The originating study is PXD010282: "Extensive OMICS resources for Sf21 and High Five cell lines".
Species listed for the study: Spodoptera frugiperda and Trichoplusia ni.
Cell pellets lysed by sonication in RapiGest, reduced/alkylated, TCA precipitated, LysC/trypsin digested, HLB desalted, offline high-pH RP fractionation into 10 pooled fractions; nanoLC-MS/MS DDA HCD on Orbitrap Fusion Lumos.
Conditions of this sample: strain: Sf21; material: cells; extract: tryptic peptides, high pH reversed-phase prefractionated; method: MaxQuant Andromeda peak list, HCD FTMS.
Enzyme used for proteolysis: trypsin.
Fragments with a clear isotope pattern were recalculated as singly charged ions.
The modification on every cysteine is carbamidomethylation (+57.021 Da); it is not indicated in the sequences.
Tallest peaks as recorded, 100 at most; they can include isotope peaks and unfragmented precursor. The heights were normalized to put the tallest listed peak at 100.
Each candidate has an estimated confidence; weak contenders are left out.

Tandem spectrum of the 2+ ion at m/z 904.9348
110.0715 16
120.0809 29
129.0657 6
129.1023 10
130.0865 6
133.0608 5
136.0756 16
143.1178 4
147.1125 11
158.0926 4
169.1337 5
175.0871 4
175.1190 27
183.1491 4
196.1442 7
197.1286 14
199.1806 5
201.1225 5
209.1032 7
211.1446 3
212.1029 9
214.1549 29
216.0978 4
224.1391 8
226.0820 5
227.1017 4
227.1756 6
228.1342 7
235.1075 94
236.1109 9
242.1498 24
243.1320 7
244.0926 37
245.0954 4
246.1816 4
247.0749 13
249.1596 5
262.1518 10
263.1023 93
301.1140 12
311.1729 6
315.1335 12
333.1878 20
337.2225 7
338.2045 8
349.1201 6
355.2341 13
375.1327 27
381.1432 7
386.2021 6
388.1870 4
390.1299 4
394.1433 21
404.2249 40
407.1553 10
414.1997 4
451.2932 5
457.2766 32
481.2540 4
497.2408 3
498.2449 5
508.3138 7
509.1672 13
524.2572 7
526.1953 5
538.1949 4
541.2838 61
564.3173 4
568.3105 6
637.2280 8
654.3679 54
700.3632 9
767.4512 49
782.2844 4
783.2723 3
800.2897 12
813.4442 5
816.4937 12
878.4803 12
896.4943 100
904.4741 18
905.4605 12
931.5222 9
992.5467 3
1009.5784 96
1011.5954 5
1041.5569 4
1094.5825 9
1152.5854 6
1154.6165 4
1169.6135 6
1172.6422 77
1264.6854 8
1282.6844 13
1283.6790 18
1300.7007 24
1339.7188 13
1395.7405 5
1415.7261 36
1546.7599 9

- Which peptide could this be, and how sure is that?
  DFMDQYIEIIHAASR
Confidence: 99%

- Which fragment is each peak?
  m/z 110.0715: imm. H
m/z 120.0809: imm. F
m/z 136.0756: imm. Y
m/z 158.0926: y(1)-NH3
m/z 175.1190: y(1)
m/z 199.1806: internal-II-CO
m/z 209.1032: internal-HA
m/z 216.0978: internal-DQ-CO
m/z 227.1756: internal-II
m/z 235.1075: a(2)
m/z 236.1109: a(2) isotope
m/z 243.1320: internal-IE
m/z 244.0926: internal-DQ
m/z 245.0954: internal-DQ isotope
m/z 247.0749: internal-MD
m/z 262.1518: y(2)
m/z 263.1023: b(2)
m/z 333.1878: y(3)
m/z 375.1327: internal-MDQ
m/z 394.1433: b(3)
m/z 404.2249: y(4)
m/z 407.1553: internal-DQY
m/z 509.1672: b(4)
m/z 524.2572: y(5)-NH3
m/z 538.1949: internal-MDQY
m/z 541.2838: y(5)
m/z 637.2280: b(5)
m/z 654.3679: y(6)
m/z 767.4512: y(7)
m/z 782.2844: b(6)-H2O
m/z 783.2723: b(6)-NH3
m/z 800.2897: b(6)
m/z 878.4803: y(8)-H2O
m/z 896.4943: y(8)
m/z 992.5467: y(9)-NH3
m/z 1009.5784: y(9)
m/z 1172.6422: y(10)
m/z 1282.6844: y(11)-H2O
m/z 1283.6790: y(11)-NH3
m/z 1300.7007: y(11)
m/z 1415.7261: y(12)
m/z 1546.7599: y(13)

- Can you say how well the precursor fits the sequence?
  The theoretical m/z is 904.9354, which gives an error of -0.7 ppm.